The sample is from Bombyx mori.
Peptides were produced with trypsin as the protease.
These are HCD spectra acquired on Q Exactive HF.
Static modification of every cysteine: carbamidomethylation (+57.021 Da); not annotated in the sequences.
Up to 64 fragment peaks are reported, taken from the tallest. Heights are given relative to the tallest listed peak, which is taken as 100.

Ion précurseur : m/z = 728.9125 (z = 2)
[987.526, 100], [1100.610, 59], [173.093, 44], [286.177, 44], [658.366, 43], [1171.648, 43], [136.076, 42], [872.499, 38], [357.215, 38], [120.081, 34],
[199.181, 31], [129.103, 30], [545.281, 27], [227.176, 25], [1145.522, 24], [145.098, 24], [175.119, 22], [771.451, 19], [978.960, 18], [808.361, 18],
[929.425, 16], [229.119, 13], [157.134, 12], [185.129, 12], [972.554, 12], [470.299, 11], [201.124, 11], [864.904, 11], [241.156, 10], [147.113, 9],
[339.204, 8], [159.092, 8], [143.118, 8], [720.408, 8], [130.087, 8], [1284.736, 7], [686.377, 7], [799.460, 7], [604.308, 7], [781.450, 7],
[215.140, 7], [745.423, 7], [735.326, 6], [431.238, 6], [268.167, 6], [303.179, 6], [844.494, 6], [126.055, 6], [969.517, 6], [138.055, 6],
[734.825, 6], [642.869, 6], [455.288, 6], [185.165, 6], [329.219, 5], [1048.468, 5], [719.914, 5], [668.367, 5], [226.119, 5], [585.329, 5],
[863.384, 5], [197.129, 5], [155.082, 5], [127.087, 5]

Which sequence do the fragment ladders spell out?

Precursor record: m/z 728.9125 | charge 2+ | neutral mass 1455.810 Da.

y ions read from the C-terminal end; the starting point is water plus a proton (19.018):
y1 175.119: +156.101 = R
y2 303.179: +128.060 = Q
y3 431.238: +128.059 = Q
y4 545.281: +114.043 = N
y5 658.366: +113.085 = L/I
y6 771.451: +113.085 = L/I
y7 872.499: +101.048 = T
y8 987.526: +115.027 = D
y9 1100.610: +113.084 = L/I
y10 1171.648: +71.038 = A
y11 1284.736: +113.088 = L/I
Gap from the last y ion to MH+: 172.08 = a gap, perhaps A + T

b ladder, read from the N-terminal end, beginning with a proton (1.007):
b2 173.093: +172.086 = a gap, perhaps A + T
b3 286.177: +113.084 = L/I
b4 357.215: +71.038 = A
b5 470.299: +113.084 = L/I
b6 585.329: +115.030 = D
b7 686.377: +101.048 = T
b8 799.460: +113.083 = L/I

Sequence with mass gaps: [gap 172.086]LALDTLLNQQR. Read L as L or I.

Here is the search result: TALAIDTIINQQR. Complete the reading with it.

172.086: TA, 172.085 by calculation
Calculated mass 1455.805 Da; observed 1455.810 Da.

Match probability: 0.99
Peak annotations: [(987.526, "y8"), (1100.610, "y9"), (173.093, "b2"), (286.177, "b3"), (658.366, "y5"), (1171.648, "y10"), (872.499, "y7"), (357.215, "b4"), (199.181, "internal-II-CO"), (545.281, "y4"), (227.176, "internal-II"), (145.098, "a2"), (175.119, "y1"), (771.451, "y6"), (229.119, "internal-ID"), (157.134, "internal-AL-CO"), (185.129, "internal-AL"), (470.299, "b5"), (201.124, "internal-ID-CO"), (339.204, "b4-H2O"), (1284.736, "y11"), (686.377, "b7"), (799.460, "b8"), (781.450, "b8-H2O"), (215.140, "internal-TI"), (431.238, "y3"), (268.167, "b3-H2O"), (303.179, "y2"), (969.517, "y8-H2O"), (642.869, "y11++"), (329.219, "a4"), (719.914, "p-H2O++"), (668.367, "b7-H2O"), (585.329, "b6"), (197.129, "internal-TI-H2O"), (155.082, "b2-H2O")]